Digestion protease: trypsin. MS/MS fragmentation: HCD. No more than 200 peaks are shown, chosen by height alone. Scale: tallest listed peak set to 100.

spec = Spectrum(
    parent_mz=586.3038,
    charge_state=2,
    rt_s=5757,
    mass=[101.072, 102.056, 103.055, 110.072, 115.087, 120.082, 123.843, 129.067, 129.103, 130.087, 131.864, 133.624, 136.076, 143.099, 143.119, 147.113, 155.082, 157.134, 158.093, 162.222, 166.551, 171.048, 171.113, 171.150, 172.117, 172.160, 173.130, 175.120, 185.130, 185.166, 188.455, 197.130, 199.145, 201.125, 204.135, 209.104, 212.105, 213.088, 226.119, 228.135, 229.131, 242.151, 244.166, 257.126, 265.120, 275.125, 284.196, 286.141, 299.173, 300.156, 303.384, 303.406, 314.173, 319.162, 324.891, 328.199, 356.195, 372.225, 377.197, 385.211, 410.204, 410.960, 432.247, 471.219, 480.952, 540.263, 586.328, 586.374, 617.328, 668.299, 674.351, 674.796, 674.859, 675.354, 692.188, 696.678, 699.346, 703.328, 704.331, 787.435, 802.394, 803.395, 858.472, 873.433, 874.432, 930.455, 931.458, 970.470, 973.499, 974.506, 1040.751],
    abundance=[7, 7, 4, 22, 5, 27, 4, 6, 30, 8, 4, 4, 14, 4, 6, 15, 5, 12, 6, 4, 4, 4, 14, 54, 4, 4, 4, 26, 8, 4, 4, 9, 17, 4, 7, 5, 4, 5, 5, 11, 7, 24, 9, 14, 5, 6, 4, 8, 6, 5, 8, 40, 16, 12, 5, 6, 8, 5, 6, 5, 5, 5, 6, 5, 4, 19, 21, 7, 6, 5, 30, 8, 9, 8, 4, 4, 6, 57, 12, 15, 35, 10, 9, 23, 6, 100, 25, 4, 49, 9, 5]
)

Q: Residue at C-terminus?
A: Arginine, symbol R.

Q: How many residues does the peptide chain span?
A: The peptide has 11 residues.

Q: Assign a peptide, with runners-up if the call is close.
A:
1) GAIGAVYYMAR | 99%

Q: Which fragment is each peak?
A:
| m/z | ion |
|---|---|
| 175.120 | y1 |
| 377.197 | y3 |
| 540.263 | y4 |
| 703.328 | y5 |
| 802.394 | y6 |
| 873.433 | y7 |
| 930.455 | y8 |
| 129.067 | b2 |
| 242.151 | b3 |
| 299.173 | b4 |
| 158.093 | y1-NH3 |
| 229.131 | y2-NH3 |
| 101.072 | a2 |
| 228.135 | int(GAV) |
| 136.076 | imm. Y |
| 704.331 | y5 iso1 |
| 803.395 | y6 iso1 |
| 874.432 | y7 iso1 |
| 931.458 | y8 iso1 |

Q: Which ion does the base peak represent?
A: That peak, m/z 930.455, is y8: the last 8 residues (GAVYYMAR), charge 1+.

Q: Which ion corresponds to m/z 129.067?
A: m/z 129.067 is b2: the first 2 residues (GA), charge 1+.

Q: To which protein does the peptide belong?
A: GEO09626p1 (ND-MLRQ, Q8SYJ2), residues 25 to 35.

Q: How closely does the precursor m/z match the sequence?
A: Compared with the calculated m/z (586.3001), the error amounts to +6.4 ppm.